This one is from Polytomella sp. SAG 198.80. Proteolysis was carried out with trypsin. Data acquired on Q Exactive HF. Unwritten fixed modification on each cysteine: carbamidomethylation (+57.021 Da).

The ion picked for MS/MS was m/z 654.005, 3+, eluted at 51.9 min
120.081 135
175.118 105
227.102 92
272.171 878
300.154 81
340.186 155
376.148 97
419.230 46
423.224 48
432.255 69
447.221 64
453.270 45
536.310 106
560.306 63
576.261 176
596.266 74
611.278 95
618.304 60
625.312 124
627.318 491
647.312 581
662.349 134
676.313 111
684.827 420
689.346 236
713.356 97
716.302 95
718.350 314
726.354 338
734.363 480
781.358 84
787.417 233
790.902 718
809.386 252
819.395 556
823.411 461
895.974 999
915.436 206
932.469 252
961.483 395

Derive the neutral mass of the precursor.
With 1.00728 as the proton mass, (m/z − 1.00728) × 3 = 1958.993 Da.

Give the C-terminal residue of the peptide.
It is arginine (R).

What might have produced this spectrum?
LADFLEPEIITAPYDPR - 99%

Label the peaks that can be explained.
* 175.118 = y1
* 272.171 = y2
* 647.312 = y5
* 718.350 = y6
* 819.395 = y7
* 300.154 = b3
* 447.221 = b4
* 560.306 = b5
* 689.346 = b6
* 915.436 = b8
* 419.230 = a4
* 340.186 = int LEP
* 376.148 = int PYD
* 453.270 = int PEII
* 120.081 = immonium F

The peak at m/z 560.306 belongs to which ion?
You are looking at b5 at m/z 560.306, which corresponds to the first 5 residues (LADFL), charge 1+.